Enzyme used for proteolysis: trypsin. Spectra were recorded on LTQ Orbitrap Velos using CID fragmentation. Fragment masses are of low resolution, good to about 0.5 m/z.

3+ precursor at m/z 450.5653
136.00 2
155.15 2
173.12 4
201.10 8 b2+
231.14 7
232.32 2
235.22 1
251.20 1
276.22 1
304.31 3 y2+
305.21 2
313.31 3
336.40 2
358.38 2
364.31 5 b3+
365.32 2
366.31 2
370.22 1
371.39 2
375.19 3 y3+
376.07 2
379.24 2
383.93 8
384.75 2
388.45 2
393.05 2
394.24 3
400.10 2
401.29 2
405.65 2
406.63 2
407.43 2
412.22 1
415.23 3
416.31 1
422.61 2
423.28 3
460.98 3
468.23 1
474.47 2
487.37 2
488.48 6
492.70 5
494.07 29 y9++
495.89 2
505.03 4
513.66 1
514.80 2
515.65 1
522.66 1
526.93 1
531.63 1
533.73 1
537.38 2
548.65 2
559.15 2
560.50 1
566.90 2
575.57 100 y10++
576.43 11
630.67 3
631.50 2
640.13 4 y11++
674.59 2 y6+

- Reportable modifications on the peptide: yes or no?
  No reportable modification.

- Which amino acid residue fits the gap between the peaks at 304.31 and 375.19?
  The interval measures 70.88 and matches alanine (A), residue mass 71.04.

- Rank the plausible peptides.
  AEYVGRGELAER
Reliability: confident
Other candidates: none found